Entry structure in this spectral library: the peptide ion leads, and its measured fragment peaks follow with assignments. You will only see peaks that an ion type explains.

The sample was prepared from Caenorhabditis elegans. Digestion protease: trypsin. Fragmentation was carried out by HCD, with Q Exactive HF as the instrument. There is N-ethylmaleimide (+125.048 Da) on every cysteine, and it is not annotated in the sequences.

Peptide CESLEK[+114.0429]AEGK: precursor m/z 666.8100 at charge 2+
102.055  110 "immonium E"
129.102  289 "y1-18"
130.086  84 "y1-17"
147.113  188 "y1"
159.077  91 "internal-EG-28"
173.129  157 "internal-SL-28"
186.124  124 "y2-18"
187.071  51 "internal-EG"
187.108  53 "y2-17"
201.124  140 "internal-SL"
204.134  999 "y2"
243.134  48 "internal-LE"
315.166  237 "y3-18"
330.112  163 "a2"
333.177  367 "y3"
358.107  237 "b2"
372.189  51 "internal-EK[+114.0429]"
386.203  57 "y4-18"
404.214  730 "y4"
417.144  51 "a3"
427.128  199 "b3-18"
443.225  107 "internal-EK[+114.0429]A"
445.139  321 "b3"
530.229  57 "a4"
540.212  140 "b4-18"
558.222  72 "b4"
646.352  337 "y5"
657.802  94 "precursor-18^2"
687.266  78 "b5"
757.385  98 "y6-18"
775.395  396 "y6"
888.479  184 "y7"
929.403  47 "b6"
975.512  281 "y8"
Match probability: 99%

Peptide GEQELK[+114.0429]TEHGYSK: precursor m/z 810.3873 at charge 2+
129.102  259 "y1-18"
130.086  93 "y1-17"
147.113  193 "y1"
159.076  230 "a2"
187.071  434 "b2"
216.134  126 "y2-18"
230.113  72 "internal-EQ-28"
234.145  604 "y2"
240.098  115 "internal-EQ-18"
258.108  462 "internal-EQ"
315.130  539 "b3"
371.190  75 "internal-QEL"
397.208  200 "y3"
416.176  110 "a4"
426.162  79 "b4-18"
427.144  89 "b4-17"
444.172  548 "b4"
454.230  624 "y4"
529.261  118 "a5"
532.262  82 "y8^2"
557.257  224 "b5"
588.803  161 "y9^2"
591.289  544 "y5"
644.322  132 "y10-18^2"
653.325  105 "y10^2"
708.349  252 "y11-18^2"
708.844  546 "y11-17^2"
717.356  164 "y11^2"
720.331  290 "y6"
781.876  141 "y12^2"
782.377  214 "y12^2 isotope"
799.393  168 "b6"
801.382  267 "precursor-18^2"
801.881  376 "precursor-17^2"
803.367  95 "y7-18"
821.379  999 "y7"
1045.515  108 "y8-18"
1063.517  842 "y8"
1158.597  75 "y9-18"
1166.547  116 "b9"
1176.602  545 "y9"
1223.562  78 "b10"
1287.631  101 "y10-18"
1305.645  362 "y10"
1386.634  181 "b11"
1416.683  74 "y11-17"
Match probability: 99%